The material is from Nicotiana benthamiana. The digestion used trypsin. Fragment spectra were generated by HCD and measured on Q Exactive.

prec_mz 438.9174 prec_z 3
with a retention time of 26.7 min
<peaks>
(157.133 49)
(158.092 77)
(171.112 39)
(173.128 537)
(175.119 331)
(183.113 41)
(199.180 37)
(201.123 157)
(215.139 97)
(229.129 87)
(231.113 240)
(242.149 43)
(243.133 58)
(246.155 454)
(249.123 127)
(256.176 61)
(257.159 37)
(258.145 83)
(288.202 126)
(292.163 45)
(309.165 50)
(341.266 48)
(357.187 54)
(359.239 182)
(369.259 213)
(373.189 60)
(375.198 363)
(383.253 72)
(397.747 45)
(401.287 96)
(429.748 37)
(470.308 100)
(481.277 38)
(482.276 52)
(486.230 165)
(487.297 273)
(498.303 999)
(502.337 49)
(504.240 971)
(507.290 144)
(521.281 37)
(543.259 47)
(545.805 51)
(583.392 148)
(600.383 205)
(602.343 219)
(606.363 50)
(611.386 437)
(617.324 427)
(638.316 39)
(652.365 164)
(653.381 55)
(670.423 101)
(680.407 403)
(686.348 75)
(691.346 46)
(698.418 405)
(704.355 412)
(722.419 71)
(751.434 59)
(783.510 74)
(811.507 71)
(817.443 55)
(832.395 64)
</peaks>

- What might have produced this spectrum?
  RVLELSLEEAR [confident]

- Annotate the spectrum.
  158.092 y1-NH3, 173.128 LS-CO internal, 175.119 y1, 183.113 LS-H2O internal, 201.123 LS internal, 215.139 LE-CO internal, 229.129 y2-NH3, 243.133 LE internal, 246.155 y2, 256.176 b2, 309.165 y5++, 341.266 a3, 357.187 y3-H2O, 369.259 b3, 375.198 y3, 470.308 a4, 481.277 b4-NH3, 486.230 y4-H2O, 498.303 b4, 504.240 y4, 521.281 y9-H2O++, 583.392 a5, 611.386 b5, 617.324 y5, 670.423 a6, 680.407 b6-H2O, 686.348 y6-H2O, 698.418 b6, 704.355 y6, 783.510 a7, 811.507 b7, 817.443 y7

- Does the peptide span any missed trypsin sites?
  1, located after R1.